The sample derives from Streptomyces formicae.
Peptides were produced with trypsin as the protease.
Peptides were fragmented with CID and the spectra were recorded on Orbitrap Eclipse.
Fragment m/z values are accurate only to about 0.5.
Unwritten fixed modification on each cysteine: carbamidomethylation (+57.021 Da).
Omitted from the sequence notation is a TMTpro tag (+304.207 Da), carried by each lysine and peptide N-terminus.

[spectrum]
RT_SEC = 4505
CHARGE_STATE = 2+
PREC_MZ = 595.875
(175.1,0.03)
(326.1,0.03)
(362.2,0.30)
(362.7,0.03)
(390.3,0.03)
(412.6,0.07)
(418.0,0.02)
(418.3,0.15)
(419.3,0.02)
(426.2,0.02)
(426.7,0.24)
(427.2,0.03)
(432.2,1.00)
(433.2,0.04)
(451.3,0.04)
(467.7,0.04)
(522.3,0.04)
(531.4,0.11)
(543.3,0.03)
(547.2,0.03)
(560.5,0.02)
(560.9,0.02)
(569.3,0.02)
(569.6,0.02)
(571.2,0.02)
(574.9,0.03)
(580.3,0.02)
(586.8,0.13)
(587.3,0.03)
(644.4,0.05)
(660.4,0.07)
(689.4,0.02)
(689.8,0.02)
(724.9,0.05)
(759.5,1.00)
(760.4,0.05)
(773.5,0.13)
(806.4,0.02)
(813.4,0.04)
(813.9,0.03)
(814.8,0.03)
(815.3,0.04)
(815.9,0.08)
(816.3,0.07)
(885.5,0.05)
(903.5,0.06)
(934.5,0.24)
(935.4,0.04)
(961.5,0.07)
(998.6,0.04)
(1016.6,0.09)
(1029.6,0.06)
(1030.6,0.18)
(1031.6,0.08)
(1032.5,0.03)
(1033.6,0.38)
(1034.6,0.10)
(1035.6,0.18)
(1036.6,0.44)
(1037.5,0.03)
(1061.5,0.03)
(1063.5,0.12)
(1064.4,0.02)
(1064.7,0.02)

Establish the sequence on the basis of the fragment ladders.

Given a precursor m/z of 595.875 and a charge of 2+, the neutral mass equals 1189.735 Da.

y-ion series, C-terminus onward, starting at 19.018 (water plus a proton):
y1 175.1: +156.1 = R
y? 432.2: +257.1 = possibly A + W, or C(+57.02) + P, or E + Q, or R + T
y? 547.2: +115.0 = D
y? 660.4: +113.2 = L/I
y? 773.5: +113.1 = L/I
MH+ minus the last y ion: 417.2 = L/I with the terminal +304.21

Take a proton (1.007) as the start and read the b series from the N-terminus:
b1 418.3: +417.3 = L/I with the terminal +304.21
b2 531.4: +113.1 = L/I
b3 644.4: +113.0 = L/I
b4 759.5: +115.1 = D
b6 903.5: +144.0 = possibly G + S
b7 1016.6: +113.1 = L/I
(MH+ - H2O) less the final b ion: 156.1 = R

Putting the steps together: LLLD{144.0}LR. This is not a full sequence. Read L as L or I.

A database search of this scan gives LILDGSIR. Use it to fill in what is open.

GS accounts for the 144.0 gap (calc. 144.053).
Peptide mass: 1189.736 Da (calculated).

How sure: 99%
What each peak is:
y1: 175.1
a1: 390.3
b1: 418.3
b1 iso1: 419.3
y4: 432.2
y4 iso1: 433.2
b2: 531.4
y5: 547.2
precursor-H2O^2: 586.8
b3: 644.4
y6: 660.4
b4: 759.5
b4 iso1: 760.4
y7: 773.5
b6-H2O: 885.5
b6: 903.5
b7-H2O: 998.6
b7: 1016.6